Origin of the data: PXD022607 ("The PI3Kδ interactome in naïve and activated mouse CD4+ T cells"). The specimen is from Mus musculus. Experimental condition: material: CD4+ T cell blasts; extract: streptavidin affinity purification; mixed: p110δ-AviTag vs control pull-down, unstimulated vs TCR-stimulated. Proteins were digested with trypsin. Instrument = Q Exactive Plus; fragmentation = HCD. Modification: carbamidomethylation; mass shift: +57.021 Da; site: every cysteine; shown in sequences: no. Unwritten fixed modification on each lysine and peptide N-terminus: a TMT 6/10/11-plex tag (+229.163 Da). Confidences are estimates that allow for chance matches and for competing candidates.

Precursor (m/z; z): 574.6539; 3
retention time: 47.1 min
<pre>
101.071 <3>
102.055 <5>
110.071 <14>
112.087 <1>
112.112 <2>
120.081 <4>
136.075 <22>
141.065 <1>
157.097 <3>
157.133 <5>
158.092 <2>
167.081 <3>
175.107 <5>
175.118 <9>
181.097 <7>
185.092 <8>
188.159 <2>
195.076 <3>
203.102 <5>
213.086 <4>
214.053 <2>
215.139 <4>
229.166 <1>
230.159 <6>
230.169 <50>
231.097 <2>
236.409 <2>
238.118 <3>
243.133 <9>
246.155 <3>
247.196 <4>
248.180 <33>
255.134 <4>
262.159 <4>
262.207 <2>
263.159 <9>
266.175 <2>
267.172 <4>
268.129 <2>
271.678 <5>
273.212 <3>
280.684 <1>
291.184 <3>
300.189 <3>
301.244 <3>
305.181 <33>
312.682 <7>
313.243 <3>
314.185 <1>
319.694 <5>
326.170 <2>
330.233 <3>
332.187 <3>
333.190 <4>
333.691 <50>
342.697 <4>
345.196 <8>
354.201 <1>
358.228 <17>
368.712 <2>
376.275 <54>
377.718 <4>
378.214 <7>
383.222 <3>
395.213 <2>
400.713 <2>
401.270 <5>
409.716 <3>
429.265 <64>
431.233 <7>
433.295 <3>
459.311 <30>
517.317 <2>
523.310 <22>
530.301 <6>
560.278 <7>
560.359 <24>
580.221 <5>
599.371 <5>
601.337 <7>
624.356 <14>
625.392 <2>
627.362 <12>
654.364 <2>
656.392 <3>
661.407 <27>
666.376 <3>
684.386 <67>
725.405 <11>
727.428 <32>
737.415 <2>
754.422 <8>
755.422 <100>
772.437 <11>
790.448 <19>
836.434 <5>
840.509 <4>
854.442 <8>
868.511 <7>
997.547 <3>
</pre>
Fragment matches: 102.055 Imm-E, 175.107 internal TT-CO, 185.092 internal TT-H2O, 203.102 internal TT, 213.086 internal ET-H2O, 215.139 internal IE-CO, 230.159 y2-CH4SO^2, 230.169 tag ion, 231.097 internal ET, 243.133 internal IE, 262.159 y2^2, 280.684 y3-CH4SO^2, 312.682 y3^2, 330.233 a2, 354.201 y4-H2O^2, 358.228 b2, 376.275 y1, 401.270 a3, 429.265 b3, 459.311 y2-CH4SO, 523.310 y2, 560.359 y3-CH4SO, 599.371 a5, 624.356 y3, 627.362 b5, 656.392 a6, 661.407 y4-CH4SO, 666.376 b6-H2O, 684.386 b6, 725.405 y4, 727.428 a7, 737.415 b7-H2O, 755.422 b7, 790.448 y5-CH4SO, 836.434 y5-H2O, 840.509 a8, 854.442 y5, 868.511 b8, 997.547 b9
Peptide: GAAPTGAIETTM(+15.99)K
How sure: secure
Modified residues: oxidation on M12
Formula: C68[13C]8H130N16[15N]2O24S
Precursor error: -2.1 ppm
Intensity explained: 64%
Bond coverage: 10 of 12
Protein: T-cell-specific guanine nucleotide triphosphate-binding protein 1 (Tgtp1, Q62293)
Precursor neutral mass: 1720.940 Da
Order not shown by the fragments: G1-A2, P4-T5